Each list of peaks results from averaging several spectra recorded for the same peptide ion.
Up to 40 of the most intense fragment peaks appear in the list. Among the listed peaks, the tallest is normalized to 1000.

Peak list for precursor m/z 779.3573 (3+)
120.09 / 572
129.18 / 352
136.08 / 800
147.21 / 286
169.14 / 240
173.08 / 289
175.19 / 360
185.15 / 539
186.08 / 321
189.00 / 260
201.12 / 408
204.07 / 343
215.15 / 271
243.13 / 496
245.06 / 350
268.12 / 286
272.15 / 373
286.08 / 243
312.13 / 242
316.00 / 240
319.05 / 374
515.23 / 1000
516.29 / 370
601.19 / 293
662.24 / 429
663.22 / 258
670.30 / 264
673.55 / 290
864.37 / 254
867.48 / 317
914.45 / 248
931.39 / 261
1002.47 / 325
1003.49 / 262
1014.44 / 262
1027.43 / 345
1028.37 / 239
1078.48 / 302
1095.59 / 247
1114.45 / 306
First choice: ATIANM(ox)SPEYGATM(ox)GFFPVDGK
Confidence: fairly confident
PTMs: oxidation on M6 and oxidation on M14
Elemental formula: C103H154N24O34S2
Monoisotopic mass: 2335.0501 Da
Intensity explained: 44%
Backbone bonds with an ion: 8 of 21
Ion assignments: imm(F) (120.09); imm(Y) (136.08); y1 (147.21); b2 (173.08); y2 (204.07); b3-H2O (268.12); b3 (286.08); y3 (319.05); y5 (515.23); y5 13C (516.29); b6-NH3 (601.19); y6 or b13++ (662.24); b9 (931.39); b21++ (1095.59); y10 (1114.45)

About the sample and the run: Sample source (organism): Zea mays. The method of fragmentation was HCD. Fragment masses are of low resolution, good to about 0.5 m/z.